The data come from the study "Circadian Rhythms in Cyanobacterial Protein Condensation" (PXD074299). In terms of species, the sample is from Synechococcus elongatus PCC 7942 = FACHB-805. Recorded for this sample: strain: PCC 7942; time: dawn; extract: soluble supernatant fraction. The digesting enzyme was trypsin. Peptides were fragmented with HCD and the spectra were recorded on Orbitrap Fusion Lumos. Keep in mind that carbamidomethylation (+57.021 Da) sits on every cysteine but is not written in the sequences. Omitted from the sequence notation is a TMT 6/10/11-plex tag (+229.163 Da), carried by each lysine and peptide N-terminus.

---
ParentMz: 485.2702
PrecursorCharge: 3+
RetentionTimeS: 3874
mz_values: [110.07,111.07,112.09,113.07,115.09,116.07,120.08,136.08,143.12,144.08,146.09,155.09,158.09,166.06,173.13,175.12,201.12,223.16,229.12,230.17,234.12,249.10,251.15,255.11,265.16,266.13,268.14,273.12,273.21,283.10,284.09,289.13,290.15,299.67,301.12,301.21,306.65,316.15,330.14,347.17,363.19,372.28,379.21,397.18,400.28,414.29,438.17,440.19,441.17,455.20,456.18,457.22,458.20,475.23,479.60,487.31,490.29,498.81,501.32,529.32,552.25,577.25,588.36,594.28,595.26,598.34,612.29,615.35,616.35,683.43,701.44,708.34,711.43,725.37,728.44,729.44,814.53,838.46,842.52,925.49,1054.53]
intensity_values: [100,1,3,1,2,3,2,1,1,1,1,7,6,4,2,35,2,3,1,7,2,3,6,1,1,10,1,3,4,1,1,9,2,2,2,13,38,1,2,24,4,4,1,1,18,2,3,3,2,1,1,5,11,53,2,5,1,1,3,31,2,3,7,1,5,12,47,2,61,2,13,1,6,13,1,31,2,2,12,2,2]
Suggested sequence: AVESLLHQGDR (confidence 0.99)
Elemental formula: C59[13C]4H105N18[15N]O20
Theoretical neutral mass: 1452.7888 Da
Explained intensity: 90%
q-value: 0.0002
Order taken from the database: none
Annotated peaks:
175.12: y1
290.15: y2
347.17: y3
475.23: y4
612.29: y5
306.65: y5^2
725.37: y6
363.19: y6^2
838.46: y7
925.49: y8
1054.53: y9
301.21: b1
400.28: b2
529.32: b3
616.35: b4
729.44: b5
842.52: b6
490.29: b7^2
158.09: y1-NH3
273.12: y2-NH3
330.14: y3-NH3
457.22: y4-H2O
458.20: y4-NH3
594.28: y5-H2O
595.26: y5-NH3
708.34: y6-NH3
598.34: b4-H2O
711.43: b5-H2O
273.21: a1
372.28: a2
501.32: a3
588.36: a4
701.44: a5
814.53: a6
479.60: parent-NH3^3
173.13: int. SL-CO
201.12: int. SL
223.16: int. LH-CO
229.12: int. VE
251.15: int. LH
266.13: int. HQ
301.12: int. QGD
316.15: int. VES
379.21: int. LHQ
438.17: int. HQGD
110.07: immonium H
112.09: immonium R-NH3
230.17: cleaved tag